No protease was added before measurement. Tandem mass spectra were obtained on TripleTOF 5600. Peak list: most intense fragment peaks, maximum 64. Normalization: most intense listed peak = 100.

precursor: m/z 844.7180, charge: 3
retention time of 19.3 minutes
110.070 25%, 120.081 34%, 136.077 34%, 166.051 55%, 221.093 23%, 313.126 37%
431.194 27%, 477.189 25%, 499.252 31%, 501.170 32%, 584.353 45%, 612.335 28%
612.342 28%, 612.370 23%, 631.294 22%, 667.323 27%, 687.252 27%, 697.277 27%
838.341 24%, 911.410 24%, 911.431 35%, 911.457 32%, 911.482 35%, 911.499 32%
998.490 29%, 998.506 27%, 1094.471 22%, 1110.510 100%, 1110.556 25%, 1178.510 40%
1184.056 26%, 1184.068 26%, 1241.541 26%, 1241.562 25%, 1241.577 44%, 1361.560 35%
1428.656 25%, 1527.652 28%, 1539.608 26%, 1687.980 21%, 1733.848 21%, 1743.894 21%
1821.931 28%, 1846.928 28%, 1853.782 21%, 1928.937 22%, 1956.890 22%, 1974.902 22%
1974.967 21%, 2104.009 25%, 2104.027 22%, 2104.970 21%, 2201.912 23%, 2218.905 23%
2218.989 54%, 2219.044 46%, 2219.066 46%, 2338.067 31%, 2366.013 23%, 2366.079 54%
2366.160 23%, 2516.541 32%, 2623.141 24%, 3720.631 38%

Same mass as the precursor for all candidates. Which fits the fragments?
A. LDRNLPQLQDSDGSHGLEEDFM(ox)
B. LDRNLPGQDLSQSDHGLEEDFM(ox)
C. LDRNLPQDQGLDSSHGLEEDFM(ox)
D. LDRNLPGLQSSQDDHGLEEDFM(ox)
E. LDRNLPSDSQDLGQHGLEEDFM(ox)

LDRNLPSDSQDLGQHGLEEDFM(ox), candidate E.

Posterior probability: 99%
Peak identities: 166.051 [y1 +M(ox)]; 313.126 [y2 +F]; 1178.510 [y10]; 499.252 [b4]; 612.342 [b5 +L]; 911.457 [b8 +PSD]; 998.490 [b9 +S]; 1241.577 [b11 +QD]; 1733.848 [b16]; 1846.928 [b17 +L]; 2104.970 [b19 +EE]; 1110.510 [b20(2+) +D]; 1184.056 [b21(2+) +F]; 838.341 [y7-18]; 584.353 [a5]; 110.070 [imm. H]; 120.081 [imm. F]